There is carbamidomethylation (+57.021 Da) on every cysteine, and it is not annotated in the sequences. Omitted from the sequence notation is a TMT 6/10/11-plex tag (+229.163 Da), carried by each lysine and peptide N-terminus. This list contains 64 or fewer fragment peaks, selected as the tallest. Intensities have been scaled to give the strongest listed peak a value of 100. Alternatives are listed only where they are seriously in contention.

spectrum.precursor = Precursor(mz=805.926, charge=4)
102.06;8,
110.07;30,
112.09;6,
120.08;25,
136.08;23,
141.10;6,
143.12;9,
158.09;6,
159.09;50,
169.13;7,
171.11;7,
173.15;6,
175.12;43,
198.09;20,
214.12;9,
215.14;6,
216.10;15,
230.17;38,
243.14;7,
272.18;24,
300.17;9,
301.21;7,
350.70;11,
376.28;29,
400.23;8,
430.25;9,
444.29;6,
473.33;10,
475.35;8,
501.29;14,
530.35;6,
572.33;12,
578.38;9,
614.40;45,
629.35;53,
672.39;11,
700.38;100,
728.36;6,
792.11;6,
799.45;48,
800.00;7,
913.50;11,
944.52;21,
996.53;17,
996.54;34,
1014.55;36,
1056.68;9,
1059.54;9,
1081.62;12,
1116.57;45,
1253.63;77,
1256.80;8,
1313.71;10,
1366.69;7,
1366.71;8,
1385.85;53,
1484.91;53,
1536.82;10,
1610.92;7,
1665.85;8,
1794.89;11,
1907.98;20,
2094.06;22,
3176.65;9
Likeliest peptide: AEAAGAVNTLWIEEGLIHGDNTDGIGLVR
Reliability: almost certain
Also possible: none close
Monoisotopic mass: 3219.6727 Da; Bond coverage: 22 of 28; Protein match: Shikimate dehydrogenase (NADP(+)) (aroE, Q0K6Y5); Residues: 89-117; Protein's organism: Cupriavidus necator; Order not fixed by the main ion series: G15-L16, N21-D23, G24-I25, G26-V28
Identified fragments: y1+ at 175.12, y4+ at 444.29, y6+ at 614.40, y9+ at 944.52, y10+ at 1059.54, y11+ at 1116.57, y12+ at 1253.63, y13+ at 1366.71, y15+ at 1536.82, y16+ at 1665.85, y17+ at 1794.89, y18+ at 1907.98, y19+ at 2094.06, b1+ at 301.21, b2+ at 430.25, b3+ at 501.29, b4+ at 572.33, b5+ at 629.35, b6+ at 700.38, b7+ at 799.45, b8+ at 913.50, b9+ at 1014.55, b11+ at 1313.71, y1-NH3+ at 158.09, b9-H2O+ at 996.53, a6+ at 672.39, internal AV-CO at 143.12, internal AV at 171.11, internal NT-H2O at 198.09, internal VN at 214.12, internal TL at 215.14, internal NT at 216.10, internal IE at 243.14, internal LW-CO at 272.18, internal LW at 300.17, imm E at 102.06, imm H at 110.07, imm R-NH3 at 112.09, imm W at 159.09, cleaved tag at 230.17

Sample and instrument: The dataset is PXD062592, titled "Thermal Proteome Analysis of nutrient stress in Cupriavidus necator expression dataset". Sample source (organism): Cupriavidus necator H16. Sample details: strain: H16; material: cells. The peptides come from proteins digested with trypsin. The peptides were measured on Q Exactive. Fragments with a clear isotope pattern were recalculated as singly charged ions.